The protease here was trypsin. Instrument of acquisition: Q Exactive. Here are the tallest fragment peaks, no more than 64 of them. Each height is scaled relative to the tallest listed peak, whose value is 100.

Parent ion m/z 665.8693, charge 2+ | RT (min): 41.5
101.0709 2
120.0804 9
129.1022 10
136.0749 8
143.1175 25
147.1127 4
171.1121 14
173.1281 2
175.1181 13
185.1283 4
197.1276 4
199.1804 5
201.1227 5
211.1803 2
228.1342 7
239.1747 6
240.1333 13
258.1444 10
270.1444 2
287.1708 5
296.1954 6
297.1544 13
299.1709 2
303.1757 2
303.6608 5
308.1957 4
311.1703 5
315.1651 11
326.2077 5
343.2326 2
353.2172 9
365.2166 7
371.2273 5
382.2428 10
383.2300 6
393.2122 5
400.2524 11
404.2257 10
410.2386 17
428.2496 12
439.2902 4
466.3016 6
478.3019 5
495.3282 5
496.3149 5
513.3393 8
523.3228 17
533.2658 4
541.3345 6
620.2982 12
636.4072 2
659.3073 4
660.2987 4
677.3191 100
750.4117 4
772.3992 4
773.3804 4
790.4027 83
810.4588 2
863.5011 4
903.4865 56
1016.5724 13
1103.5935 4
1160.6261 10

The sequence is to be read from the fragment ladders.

Precursor m/z 665.8693 at 2+ works out to 1329.724 Da neutral mass.

y series, reading in from the C-terminus, initial value water plus a proton (19.018):
y1 175.1181: +156.1003 = R
y2 303.1757: +128.0576 = Q
y3 404.2257: +101.0500 = T
y4 533.2658: +129.0401 = E
y5 620.2982: +87.0324 = S
y6 677.3191: +57.0209 = G
y7 790.4027: +113.0836 = L/I
y8 903.4865: +113.0838 = L/I
y9 1016.5724: +113.0859 = L/I
y10 1103.5935: +87.0211 = S
y11 1160.6261: +57.0326 = G
MH+ - last y ion: 170.11 = perhaps A + V, or G + L/I (order unknown)

b series (read from the N-terminus; start 1.007, a proton):
b2 171.1121: +170.1048 = perhaps A + V, or G + L/I (order unknown)
b3 228.1342: +57.0221 = G
b4 315.1651: +87.0309 = S
b5 428.2496: +113.0845 = L/I
b6 541.3345: +113.0849 = L/I

Partial sequence: <170.1048>GSLLLGSETQR. L = Leu or Ile.

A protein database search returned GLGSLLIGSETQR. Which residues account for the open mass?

The gap of 170.1048 is GL, calculated 170.106.
Its calculated mass is 1329.725 Da, and the precursor gives 1329.724.

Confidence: very high
Labelled peaks:
677.32 → y(6)
790.40 → y(7)
903.49 → y(8)
143.12 → a(2)
523.32 → b(6)-H2O
410.24 → b(5)-H2O
171.11 → b(2)
240.13 → LGS-H2O internal
1016.57 → y(9)
175.12 → y(1)
297.15 → b(4)-H2O
620.30 → y(5)
428.25 → b(5)
400.25 → a(5)
315.17 → b(4)
404.23 → y(3)
1160.63 → y(11)
258.14 → LGS internal
513.34 → a(6)
228.13 → b(3)
541.33 → b(6)
201.12 → SL internal
371.23 → LGSL internal
287.17 → a(4)
533.27 → y(4)
773.38 → y(7)-NH3
660.30 → y(6)-NH3
659.31 → y(6)-H2O
1103.59 → y(10)
772.40 → y(7)-H2O
101.07 → imm. Q
303.18 → y(2)
173.13 → SL-CO internal
636.41 → b(7)-H2O